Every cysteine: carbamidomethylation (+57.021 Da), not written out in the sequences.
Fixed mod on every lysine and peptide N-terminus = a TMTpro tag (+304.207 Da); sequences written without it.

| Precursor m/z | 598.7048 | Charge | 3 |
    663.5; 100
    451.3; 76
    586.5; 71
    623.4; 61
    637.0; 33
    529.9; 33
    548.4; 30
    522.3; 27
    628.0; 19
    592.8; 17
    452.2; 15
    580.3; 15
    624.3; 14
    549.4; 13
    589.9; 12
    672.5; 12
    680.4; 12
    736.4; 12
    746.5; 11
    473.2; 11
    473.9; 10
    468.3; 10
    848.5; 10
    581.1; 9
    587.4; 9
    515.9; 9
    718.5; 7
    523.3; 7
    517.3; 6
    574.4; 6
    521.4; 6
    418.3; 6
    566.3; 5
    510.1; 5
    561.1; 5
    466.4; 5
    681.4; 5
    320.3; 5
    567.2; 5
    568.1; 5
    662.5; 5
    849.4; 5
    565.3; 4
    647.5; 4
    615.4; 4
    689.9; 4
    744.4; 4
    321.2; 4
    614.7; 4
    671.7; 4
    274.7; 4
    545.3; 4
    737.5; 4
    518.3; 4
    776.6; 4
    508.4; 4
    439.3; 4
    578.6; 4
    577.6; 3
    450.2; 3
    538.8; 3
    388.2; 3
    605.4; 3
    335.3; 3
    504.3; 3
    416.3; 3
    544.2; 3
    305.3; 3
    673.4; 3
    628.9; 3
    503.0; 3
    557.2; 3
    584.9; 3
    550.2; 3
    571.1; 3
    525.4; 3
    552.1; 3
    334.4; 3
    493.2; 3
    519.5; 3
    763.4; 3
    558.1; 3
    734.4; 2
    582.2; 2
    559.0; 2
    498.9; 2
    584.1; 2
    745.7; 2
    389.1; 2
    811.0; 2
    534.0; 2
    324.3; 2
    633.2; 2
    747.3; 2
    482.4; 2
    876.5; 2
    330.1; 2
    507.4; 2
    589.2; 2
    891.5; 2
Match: SLAASNPILTAK (0.99)
Mods: only the fixed ones
Share of listed intensity explained: 63%
Bond coverage: 8 of 11
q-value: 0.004
Protein: Telomerase-binding protein EST1A (SMG6, Q86US8)
Position in protein: 792-803
Organism: Homo sapiens
Neutral mass: 1793.093 Da
Stretches of unproven order: S1-A4
Fragment assignments:
663.5 → b11-H2O(2+)
451.3 → y1
586.5 → b9(2+)
623.4 → y3
637.0 → b10(2+)
529.9 → b8(2+)
548.4 → a3
522.3 → y2
628.0 → b10-H2O(2+)
592.8 → precursor-H2O(3+)
452.2 → y1 iso1
624.3 → y3 iso1
672.5 → b11(2+)
736.4 → y4
473.2 → b7(2+)
473.9 → y6(2+)
848.5 → b6
523.3 → y2 iso1
849.4 → b6 iso1
647.5 → b4
737.5 → y4 iso1
734.4 → b5

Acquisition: Source species: Homo sapiens. Sample details: strain: HEK293; material: streptavidin pulldown of cell lysate; extract: biotinylated proteins (BASU proximity labelling, streptavidin enrichment); mixed conditions: ZIKV sfRNA-BoxB or control RNA motif, Zika virus or mock infection. The protease here was trypsin. Run on Q Exactive HF, fragmented with CID. The fragment scans are low resolution (about ±0.5 m/z).